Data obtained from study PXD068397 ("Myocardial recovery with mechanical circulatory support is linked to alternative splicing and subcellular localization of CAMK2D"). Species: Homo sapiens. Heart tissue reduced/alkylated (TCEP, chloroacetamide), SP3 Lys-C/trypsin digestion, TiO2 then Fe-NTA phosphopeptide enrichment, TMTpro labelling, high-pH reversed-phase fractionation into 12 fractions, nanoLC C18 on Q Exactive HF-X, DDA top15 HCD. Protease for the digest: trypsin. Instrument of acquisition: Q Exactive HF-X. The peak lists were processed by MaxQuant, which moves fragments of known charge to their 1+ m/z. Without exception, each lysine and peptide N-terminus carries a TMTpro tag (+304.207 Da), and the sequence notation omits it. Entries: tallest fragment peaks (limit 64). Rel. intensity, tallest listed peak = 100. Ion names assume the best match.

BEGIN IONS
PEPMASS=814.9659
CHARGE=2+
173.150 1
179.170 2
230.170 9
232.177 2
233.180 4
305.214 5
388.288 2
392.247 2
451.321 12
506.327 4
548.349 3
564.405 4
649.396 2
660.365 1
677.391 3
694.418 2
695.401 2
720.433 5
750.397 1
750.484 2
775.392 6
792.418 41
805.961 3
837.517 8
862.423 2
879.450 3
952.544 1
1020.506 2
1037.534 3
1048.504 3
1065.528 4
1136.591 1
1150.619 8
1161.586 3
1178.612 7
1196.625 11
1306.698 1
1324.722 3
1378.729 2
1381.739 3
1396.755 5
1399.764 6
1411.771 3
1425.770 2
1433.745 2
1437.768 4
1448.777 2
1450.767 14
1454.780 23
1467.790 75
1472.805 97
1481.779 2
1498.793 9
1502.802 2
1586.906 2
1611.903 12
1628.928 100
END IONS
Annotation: 451.321 y1 | 564.405 y2 | 750.484 y3 | 837.517 y4 | 952.544 y5 | 392.247 b1 | 548.349 b2 | 677.391 b3 | 792.418 b4 | 879.450 b5 | 1065.528 b6 | 1178.612 b7 | 660.365 b3-NH3 | 775.392 b4-NH3 | 862.423 b5-NH3 | 1048.504 b6-NH3 | 1161.586 b7-NH3 | 649.396 a3 | 1037.534 a6 | 1150.619 a7 | 805.961 parent-H2O++ | 1628.928 parent | 305.214 intact tag
Peptide: SREDSWLK - confident
Theoretical neutral mass: 1627.9179 Da | Cleavages seen: 7 of 7 | From protein: Protein NipSnap homolog 2 (NIPSNAP2, O75323) | Position in protein: 40-47 | Protein's organism: Homo sapiens | Precursor neutral mass: 1627.917 Da | Residues the ladder does not order: none